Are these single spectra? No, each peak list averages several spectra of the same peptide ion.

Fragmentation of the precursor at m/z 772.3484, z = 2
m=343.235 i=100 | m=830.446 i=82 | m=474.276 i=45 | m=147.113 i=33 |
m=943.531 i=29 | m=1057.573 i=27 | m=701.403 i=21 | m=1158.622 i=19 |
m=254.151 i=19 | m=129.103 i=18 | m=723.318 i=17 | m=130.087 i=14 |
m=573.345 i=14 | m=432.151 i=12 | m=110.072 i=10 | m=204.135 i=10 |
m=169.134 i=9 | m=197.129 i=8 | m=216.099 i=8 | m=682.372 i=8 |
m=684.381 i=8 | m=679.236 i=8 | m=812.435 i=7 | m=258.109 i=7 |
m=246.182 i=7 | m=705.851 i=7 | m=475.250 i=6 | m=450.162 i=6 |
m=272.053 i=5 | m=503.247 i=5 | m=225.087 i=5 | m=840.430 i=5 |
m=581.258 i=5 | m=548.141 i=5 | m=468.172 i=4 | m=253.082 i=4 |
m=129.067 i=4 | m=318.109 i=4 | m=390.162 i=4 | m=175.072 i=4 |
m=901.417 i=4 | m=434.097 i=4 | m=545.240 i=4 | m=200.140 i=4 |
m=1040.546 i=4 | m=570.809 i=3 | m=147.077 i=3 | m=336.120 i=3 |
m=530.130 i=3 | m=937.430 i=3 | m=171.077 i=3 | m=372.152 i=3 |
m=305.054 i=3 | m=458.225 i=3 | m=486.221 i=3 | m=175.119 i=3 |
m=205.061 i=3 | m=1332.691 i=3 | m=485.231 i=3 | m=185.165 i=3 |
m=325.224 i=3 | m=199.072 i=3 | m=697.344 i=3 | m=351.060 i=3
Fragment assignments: y(1) = 147.11, y(2) = 246.18, y(3) = 343.24, y(4) = 474.28, y(5) = 573.35, y(6) = 701.40, y(7) = 830.45, y(8) = 943.53, y(9) = 1057.57, y(10) = 1158.62, y(1)-18 = 129.10, y(1)-17 = 130.09, y(3)-18 = 325.22, y(6)-17 = 684.38, y(7)-18 = 812.44, y(9)-17 = 1040.55, y(10)-18(2+) = 570.81, int(PV-28) = 169.13, int(PV) = 197.13, int(TN) = 216.10, int(EQ) = 258.11, int(TNIE) = 458.23, int(NIEQ) = 485.23
Plausible peptides:
* MS[+79.9663]STNIEQVMPVK (confidence 65%)
* MSS[+79.9663]TNIEQVMPVK (confidence 30%)
Protein match: Chromosome partition protein MukE (mukE, P22524)
Location: 1-13
Organism: Escherichia coli

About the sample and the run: Derived from Escherichia coli. Fragmentation was carried out by HCD.